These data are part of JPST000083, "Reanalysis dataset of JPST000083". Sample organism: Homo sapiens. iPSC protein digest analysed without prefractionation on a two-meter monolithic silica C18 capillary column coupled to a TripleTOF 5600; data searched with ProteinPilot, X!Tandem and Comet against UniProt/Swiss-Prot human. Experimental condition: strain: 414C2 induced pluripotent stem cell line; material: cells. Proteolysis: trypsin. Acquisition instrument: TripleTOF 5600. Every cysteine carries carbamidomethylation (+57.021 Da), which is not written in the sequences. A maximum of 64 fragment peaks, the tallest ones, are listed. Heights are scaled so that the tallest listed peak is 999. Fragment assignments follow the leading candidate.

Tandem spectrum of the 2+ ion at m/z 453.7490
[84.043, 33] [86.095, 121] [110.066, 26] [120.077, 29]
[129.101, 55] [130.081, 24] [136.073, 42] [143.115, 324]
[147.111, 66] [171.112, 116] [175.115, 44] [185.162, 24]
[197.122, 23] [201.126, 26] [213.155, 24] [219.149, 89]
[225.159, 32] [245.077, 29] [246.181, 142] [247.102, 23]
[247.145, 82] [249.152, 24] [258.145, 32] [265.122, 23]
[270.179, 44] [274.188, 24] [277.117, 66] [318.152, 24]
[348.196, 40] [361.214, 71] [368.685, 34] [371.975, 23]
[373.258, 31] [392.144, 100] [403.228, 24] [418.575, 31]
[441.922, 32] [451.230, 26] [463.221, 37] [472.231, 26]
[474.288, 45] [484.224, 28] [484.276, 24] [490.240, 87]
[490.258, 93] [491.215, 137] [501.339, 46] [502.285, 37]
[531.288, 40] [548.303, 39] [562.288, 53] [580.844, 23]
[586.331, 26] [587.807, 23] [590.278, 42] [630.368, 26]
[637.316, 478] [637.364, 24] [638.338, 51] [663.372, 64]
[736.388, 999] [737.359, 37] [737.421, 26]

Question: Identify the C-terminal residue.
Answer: Lysine, written K.

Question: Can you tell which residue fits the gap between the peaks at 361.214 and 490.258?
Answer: Delta = 129.044; match: glutamate (E) (residue mass 129.043).

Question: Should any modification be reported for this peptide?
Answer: No reportable modification.

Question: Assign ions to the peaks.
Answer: 84.043 [imm E-18], 86.095 [imm L/I], 129.101 [y1-18], 143.115 [a2], 147.111 [y1], 171.112 [b2], 219.149 [VF-28 internal], 245.077 [ED internal], 246.181 [y2], 247.145 [VF internal], 270.179 [b3], 277.117 [FE internal], 361.214 [y3], 392.144 [FED internal], 472.231 [y4-18], 490.258 [y4], 491.215 [VFED internal], 637.316 [y5], 736.388 [y6]

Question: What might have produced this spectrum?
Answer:
1. GIVFEDVK (confidence 0.99)